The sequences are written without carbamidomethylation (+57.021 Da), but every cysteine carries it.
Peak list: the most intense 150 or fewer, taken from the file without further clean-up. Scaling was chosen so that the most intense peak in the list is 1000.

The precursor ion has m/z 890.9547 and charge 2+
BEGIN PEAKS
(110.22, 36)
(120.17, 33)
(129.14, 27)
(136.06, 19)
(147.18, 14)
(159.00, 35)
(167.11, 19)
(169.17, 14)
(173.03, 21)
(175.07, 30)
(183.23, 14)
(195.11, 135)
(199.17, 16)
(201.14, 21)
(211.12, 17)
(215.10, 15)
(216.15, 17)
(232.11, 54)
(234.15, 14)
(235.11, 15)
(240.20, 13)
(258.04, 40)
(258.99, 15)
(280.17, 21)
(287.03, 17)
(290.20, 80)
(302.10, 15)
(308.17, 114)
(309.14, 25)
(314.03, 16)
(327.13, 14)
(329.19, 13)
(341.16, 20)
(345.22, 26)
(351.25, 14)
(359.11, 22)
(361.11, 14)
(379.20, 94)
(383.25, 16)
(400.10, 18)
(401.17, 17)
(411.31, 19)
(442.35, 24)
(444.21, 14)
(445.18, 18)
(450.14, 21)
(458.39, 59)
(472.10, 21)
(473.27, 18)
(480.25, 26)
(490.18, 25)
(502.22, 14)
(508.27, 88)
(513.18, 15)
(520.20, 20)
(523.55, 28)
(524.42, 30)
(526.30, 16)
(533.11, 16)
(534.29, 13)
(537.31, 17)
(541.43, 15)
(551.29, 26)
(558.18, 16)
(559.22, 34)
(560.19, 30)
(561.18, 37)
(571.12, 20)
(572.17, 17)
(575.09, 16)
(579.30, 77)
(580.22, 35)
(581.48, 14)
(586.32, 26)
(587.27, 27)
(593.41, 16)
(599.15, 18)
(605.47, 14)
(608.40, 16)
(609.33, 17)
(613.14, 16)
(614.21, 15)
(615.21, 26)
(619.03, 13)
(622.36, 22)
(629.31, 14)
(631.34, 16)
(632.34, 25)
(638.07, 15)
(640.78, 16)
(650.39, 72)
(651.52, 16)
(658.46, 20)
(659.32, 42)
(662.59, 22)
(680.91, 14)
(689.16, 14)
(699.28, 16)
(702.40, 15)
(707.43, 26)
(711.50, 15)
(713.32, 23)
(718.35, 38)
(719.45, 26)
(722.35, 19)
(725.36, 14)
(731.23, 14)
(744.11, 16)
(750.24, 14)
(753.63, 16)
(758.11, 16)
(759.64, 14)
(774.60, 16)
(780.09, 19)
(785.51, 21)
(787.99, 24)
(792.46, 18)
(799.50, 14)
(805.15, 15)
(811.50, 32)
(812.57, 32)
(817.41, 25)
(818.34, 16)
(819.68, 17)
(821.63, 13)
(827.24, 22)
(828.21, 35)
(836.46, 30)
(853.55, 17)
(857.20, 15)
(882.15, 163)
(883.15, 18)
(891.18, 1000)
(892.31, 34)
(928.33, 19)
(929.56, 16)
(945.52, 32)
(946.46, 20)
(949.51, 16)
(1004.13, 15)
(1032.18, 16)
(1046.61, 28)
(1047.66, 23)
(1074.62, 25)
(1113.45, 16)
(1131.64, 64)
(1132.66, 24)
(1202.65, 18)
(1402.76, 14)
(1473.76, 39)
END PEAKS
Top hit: HGIAEAAGEQVMELVAR, 99%
Mods: none; Elemental formula: C75H125N23O25S; Calculated mass: 1779.8938 Da; Mass error: +0.6 ppm; Share of listed intensity explained: 32%; From protein: Dihydroxy-acid dehydratase (ilvD, A0A147J3K6); Location: 234-250; Residues the ladder does not order: H1-G2, V15-A16
Ion assignments: a(2) 167.11; y(1) 175.07; b(2) 195.11; a(3) 280.17; b(3)-H2O 290.20; b(3) 308.17; y(3) 345.22; a(4) 351.25; b(4) 379.20; y(4) 458.39; a(5) 480.25; b(5)-H2O 490.18; b(5) 508.27; a(6) 551.29; b(6) 579.30; b(6)+i 580.22; y(5) 587.27; a(7) 622.36; b(7)-H2O 632.34; b(7) 650.39; b(7)+i 651.52; b(8) 707.43; y(6) 718.35; y(7)-H2O 799.50; y(7) 817.41; b(9) 836.46; prec-H2O^2 882.15; y(8) 945.52; y(9) 1074.62; y(10) 1131.64; y(10)+i 1132.66; y(11) 1202.65; y(13) 1402.76; y(14) 1473.76

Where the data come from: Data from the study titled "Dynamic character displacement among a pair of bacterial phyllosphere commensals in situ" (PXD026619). Organisms in this study: Rhizobium sp. Leaf68 and Sphingomonas sp. Leaf257. Cell pellets lysed in urea with sonication, reduced, alkylated, trypsin digested, C18 desalted; analysed by nanoUPLC on Orbitrap Fusion Tribrid, 3% ACN/0.1% FA resolubilization. Enzyme used for proteolysis: trypsin. Mass spectrometer: Orbitrap Fusion. Fragmentation method: HCD. MS2 resolution: low (0.5 m/z tolerance).